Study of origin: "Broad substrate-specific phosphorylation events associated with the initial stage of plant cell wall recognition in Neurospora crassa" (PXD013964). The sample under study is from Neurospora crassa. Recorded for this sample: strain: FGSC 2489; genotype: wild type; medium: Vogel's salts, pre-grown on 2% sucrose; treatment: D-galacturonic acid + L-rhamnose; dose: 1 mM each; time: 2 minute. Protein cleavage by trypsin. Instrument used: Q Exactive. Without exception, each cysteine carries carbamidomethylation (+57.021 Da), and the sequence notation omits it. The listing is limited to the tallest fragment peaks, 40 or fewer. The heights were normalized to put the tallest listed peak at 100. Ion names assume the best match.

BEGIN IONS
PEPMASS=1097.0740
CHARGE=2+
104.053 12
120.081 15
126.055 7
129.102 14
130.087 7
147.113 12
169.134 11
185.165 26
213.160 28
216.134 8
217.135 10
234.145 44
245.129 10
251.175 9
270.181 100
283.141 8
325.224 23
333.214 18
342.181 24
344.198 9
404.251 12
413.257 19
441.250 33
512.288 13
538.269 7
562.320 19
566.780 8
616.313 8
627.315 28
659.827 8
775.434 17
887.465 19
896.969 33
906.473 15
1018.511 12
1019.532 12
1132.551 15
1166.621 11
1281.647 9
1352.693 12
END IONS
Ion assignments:
ion	m/z
b3	270.18
y2	234.15
int. PPFV	441.25
y18^2	896.97
int. PPFVAD	627.32
b2	213.16
a2	185.17
int. PPF	342.18
y6	562.32
y3	333.21
y9	775.43
immonium F	120.08
y10	906.47
y1-H2O	129.10
int. PPFVA	512.29
y14	1352.69
y4	404.25
immonium M	104.05
y1	147.11
y12	1166.62
int. PF	245.13
int. PF-CO	217.14
int. PFV	344.20
y13	1281.65
y2-H2O	216.13
y1-NH3	130.09
Ranking:
* VLGMPPFVADFLMGGVSAAVSK	firm
Calculated mass: 2192.1374 Da | Precursor error: -1.8 ppm | Bond coverage: 13 of 21 | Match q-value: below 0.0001 | Precursor neutral mass: 2192.133 Da